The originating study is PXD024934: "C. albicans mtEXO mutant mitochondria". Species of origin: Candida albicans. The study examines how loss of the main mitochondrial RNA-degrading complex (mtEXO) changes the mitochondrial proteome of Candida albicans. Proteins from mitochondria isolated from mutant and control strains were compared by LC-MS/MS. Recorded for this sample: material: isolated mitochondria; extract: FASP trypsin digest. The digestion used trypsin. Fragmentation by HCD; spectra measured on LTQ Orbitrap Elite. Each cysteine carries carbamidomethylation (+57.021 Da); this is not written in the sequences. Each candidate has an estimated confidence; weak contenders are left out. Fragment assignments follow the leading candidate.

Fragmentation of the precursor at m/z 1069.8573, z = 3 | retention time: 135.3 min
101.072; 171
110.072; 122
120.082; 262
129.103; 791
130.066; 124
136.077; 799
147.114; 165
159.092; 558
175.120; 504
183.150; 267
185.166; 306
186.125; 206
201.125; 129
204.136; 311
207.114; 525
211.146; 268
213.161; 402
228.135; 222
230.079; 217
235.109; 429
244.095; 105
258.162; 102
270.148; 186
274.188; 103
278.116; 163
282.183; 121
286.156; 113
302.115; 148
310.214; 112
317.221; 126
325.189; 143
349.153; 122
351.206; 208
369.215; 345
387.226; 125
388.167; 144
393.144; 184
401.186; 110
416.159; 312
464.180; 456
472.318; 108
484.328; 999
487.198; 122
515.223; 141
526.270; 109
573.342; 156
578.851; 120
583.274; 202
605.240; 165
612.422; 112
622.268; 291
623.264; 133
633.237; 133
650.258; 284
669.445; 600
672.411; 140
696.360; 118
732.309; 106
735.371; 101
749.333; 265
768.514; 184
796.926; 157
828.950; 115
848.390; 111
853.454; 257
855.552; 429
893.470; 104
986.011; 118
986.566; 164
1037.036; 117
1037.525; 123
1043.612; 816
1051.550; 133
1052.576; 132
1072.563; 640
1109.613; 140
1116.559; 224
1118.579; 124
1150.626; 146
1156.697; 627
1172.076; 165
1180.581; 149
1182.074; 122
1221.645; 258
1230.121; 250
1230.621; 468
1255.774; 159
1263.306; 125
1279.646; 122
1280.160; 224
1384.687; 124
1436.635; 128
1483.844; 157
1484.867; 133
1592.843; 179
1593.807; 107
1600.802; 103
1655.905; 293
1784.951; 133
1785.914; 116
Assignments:
- 175.120: y1
- 274.188: y2
- 484.328: y4
- 612.422: y5
- 669.445: y6
- 768.514: y7
- 855.552: y8
- 1043.612: y10
- 1156.697: y11
- 578.851: y11²⁺
- 1255.774: y12
- 1483.844: y14
- 1655.905: y16
- 1784.951: y17
- 986.011: y18²⁺
- 1116.559: y20²⁺
- 1180.581: y21²⁺
- 1230.121: y22²⁺
- 1279.646: y23²⁺
- 235.109: b2
- 349.153: b3
- 464.180: b4
- 650.258: b5
- 749.333: b6
- 848.390: b7
- 1172.076: y21-NH3²⁺
- 633.237: b5-NH3
- 732.309: b6-NH3
- 207.114: a2
- 622.268: a5
- 183.150: internal PI-CO
- 185.166: internal VL-CO
- 186.125: internal GK
- 211.146: internal PI
- 213.161: internal VL
- 228.135: internal VQ
- 230.079: internal ND
- 258.162: internal WV-CO
- 278.116: internal YN
- 286.156: internal WV
- 302.115: internal DW
- 310.214: internal PIV
- 388.167: internal VQC
- 393.144: internal YND
- 401.186: internal DWV
- 416.159: internal NDW
- 101.072: imm. Q
- 136.077: imm. Y
- 159.092: imm. W
- 1230.621: y22²⁺ isotope
Proposed peptide: AYNDWVVQCTWEGDNNVLGMSVGKPIVR 0.99
Mods: only the fixed ones | Share of listed intensity explained: 62% | Cleavages seen: 21 of 27 | Source protein: Acyl-coenzyme A oxidase (POX1-3, Q5AJD9) | Species: Candida albicans